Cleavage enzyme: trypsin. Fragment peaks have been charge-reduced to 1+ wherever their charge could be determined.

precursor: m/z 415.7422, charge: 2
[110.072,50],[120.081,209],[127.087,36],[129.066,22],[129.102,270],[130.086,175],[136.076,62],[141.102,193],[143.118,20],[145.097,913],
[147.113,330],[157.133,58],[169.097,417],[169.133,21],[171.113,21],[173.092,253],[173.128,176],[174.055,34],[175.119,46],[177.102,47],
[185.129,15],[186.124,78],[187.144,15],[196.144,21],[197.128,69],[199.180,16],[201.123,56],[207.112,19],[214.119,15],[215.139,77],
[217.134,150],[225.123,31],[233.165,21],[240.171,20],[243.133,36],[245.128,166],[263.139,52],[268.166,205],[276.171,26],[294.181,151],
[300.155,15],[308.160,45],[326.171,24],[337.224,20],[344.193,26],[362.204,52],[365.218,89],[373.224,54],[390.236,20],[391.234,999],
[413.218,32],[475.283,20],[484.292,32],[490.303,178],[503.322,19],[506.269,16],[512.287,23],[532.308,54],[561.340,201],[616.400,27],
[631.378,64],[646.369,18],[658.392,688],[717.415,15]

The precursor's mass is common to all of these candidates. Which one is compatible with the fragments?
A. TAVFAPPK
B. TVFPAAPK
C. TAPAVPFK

C; TAPAVPFK. b and y ions matched in the spectrum: 4 for A, 3 for B and 8 for C.

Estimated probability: 0.99
Fragment annotation: 147.113 y1, 294.181 y2, 391.234 y3, 490.303 y4, 561.340 y5, 658.392 y6, 365.218 y7^2, 173.092 b2, 129.102 y1-18, 130.086 y1-17, 276.171 y2-18, 373.224 y3-18, 145.097 a2, 141.102 int(AP-28), 143.118 int(AV-28), 169.097 int(AP), 169.133 int(VP-28), 171.113 int(AV), 197.128 int(VP), 217.134 int(PF-28), 245.128 int(PF), 268.166 int(PAV), 512.287 int(PAVPF), 120.081 immonium F